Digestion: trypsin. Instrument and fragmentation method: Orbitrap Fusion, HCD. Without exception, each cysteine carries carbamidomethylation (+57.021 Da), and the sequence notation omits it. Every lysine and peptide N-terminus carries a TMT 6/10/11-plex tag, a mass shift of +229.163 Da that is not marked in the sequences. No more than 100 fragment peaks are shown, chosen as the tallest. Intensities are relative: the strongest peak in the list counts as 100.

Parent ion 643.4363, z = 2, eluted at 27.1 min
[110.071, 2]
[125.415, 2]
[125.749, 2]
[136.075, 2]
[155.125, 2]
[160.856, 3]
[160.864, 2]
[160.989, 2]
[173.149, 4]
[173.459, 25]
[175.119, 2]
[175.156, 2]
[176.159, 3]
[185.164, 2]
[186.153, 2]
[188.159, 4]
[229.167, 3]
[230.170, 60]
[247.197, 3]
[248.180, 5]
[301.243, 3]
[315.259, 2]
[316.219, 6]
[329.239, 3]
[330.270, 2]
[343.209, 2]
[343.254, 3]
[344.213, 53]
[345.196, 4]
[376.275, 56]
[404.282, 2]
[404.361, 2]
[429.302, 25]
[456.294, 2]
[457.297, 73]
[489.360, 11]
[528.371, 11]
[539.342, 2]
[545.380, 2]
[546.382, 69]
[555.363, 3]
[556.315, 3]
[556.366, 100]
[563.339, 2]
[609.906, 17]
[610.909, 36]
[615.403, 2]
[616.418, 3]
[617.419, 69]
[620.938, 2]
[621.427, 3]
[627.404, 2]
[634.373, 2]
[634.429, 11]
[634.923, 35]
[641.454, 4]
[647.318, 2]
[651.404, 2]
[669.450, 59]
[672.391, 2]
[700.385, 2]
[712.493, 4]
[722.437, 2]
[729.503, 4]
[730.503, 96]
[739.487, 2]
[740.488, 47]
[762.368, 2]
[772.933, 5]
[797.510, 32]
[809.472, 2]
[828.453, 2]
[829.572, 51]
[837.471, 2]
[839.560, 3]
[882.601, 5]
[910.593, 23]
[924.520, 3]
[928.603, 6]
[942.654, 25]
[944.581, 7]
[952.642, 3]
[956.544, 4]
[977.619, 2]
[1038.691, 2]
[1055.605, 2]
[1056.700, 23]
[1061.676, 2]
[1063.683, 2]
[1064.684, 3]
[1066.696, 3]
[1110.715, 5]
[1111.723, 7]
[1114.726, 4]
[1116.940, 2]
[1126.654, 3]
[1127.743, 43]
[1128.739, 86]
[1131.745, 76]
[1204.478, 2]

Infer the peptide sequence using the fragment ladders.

The neutral mass calculated from the precursor m/z 643.4363 and charge 2+ is 1284.858 Da.

Reading from the C-terminal end, the y series starts at water plus a proton (19.018):
y1 376.275: +357.257 = K(+229.16)
y2 489.360: +113.085 = L/I
y3 546.382: +57.022 = G
y4 617.419: +71.037 = A
y5 730.503: +113.084 = L/I
y6 829.572: +99.069 = V
y7 942.654: +113.082 = L/I
Step from the final y ion to the whole peptide (MH+): 343.21 = N with the terminal +229.16

b series from the N-terminal end, starting value H+ (1.007):
b1 344.213: +343.206 = N with the terminal +229.16
b2 457.297: +113.084 = L/I
b3 556.366: +99.069 = V
b4 669.450: +113.084 = L/I
b5 740.488: +71.038 = A
b6 797.510: +57.022 = G
b7 910.593: +113.083 = L/I
Step from the last b ion to MH+ less water: 357.26 = K(+229.16)

Answer: the peptide is NLVLAGIK, with calculated mass 1284.854 Da. The mass differences alone cannot distinguish L from I.

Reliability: secure, 99%
Fragment assignments: b3 (556.366) | y5 (730.503) | b2 (457.297) | y3 (546.382) | y4 (617.419) | intact tag (230.170) | b4 (669.450) | y1 (376.275) | b1 (344.213) | y6 (829.572) | b5 (740.488) | precursor-NH3²⁺ (634.923) | b6 (797.510) | y7 (942.654) | a2 (429.302) | b7 (910.593) | a3 (528.371) | precursor-H2O²⁺ (634.429) | y2 (489.360) | a1 (316.219) | a7 (882.601) | a5 (712.493) | a4 (641.454) | b3-NH3 (539.342)